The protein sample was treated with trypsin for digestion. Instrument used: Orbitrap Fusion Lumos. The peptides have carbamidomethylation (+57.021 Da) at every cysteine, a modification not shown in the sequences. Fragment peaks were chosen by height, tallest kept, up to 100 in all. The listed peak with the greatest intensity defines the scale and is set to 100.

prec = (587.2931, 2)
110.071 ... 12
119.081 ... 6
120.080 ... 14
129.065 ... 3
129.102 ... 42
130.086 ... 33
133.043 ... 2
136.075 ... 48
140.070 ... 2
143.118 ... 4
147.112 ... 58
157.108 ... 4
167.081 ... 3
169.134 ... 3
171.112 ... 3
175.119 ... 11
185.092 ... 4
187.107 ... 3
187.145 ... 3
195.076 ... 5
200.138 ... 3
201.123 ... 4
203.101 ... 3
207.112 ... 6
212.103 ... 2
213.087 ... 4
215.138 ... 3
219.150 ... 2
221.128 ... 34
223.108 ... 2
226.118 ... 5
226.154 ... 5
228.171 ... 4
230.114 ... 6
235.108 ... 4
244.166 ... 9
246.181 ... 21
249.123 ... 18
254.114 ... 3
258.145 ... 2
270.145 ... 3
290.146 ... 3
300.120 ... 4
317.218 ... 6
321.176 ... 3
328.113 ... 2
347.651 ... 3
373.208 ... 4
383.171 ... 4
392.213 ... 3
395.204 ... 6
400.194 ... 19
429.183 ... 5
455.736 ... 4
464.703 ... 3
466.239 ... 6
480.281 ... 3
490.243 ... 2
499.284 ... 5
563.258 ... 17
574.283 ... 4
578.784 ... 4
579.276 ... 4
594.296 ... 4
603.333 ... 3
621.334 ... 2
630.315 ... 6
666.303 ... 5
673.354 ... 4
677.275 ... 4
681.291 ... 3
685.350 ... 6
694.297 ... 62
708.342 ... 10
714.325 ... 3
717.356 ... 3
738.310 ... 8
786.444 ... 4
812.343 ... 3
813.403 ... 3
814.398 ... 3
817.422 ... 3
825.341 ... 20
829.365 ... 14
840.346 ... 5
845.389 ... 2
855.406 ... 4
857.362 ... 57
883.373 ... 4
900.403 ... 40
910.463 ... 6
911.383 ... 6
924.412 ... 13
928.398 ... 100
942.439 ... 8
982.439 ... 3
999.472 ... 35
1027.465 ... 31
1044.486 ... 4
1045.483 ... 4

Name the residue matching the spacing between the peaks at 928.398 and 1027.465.
The residue matching the gap of 99.067 is valine (V), residue mass 99.068.

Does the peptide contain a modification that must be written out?
None to report.

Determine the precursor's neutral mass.
1172.572 Da; that is (m/z − 1.00728) times 2.

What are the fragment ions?
m/z 147.112: y1
m/z 246.181: y2
m/z 317.218: y3
m/z 480.281: y4
m/z 400.194: b3
m/z 563.258: b4
m/z 694.297: b5
m/z 347.651: b5²⁺
m/z 857.362: b6
m/z 429.183: b6²⁺
m/z 928.398: b7
m/z 464.703: b7²⁺
m/z 1027.465: b8
m/z 129.102: y1-H2O
m/z 130.086: y1-NH3
m/z 228.171: y2-H2O
m/z 594.296: y5-NH3
m/z 383.171: b3-NH3
m/z 677.275: b5-NH3
m/z 666.303: a5
m/z 829.365: a6
m/z 900.403: a7
m/z 999.472: a8
m/z 143.118: internal-AV-CO
m/z 171.112: internal-AV
m/z 207.112: internal-YA-CO
m/z 235.108: internal-YA
m/z 136.075: imm(Y)

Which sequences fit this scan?
RQDYMYAVK
Match probability: 0.99
Also possible: none found

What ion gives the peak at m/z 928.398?
That's b7 at m/z 928.398, in other words the first 7 residues (RQDYMYA), charge 1+.

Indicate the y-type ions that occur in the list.
y1, y2, y3 and y4.

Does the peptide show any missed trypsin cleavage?
1, namely after R1.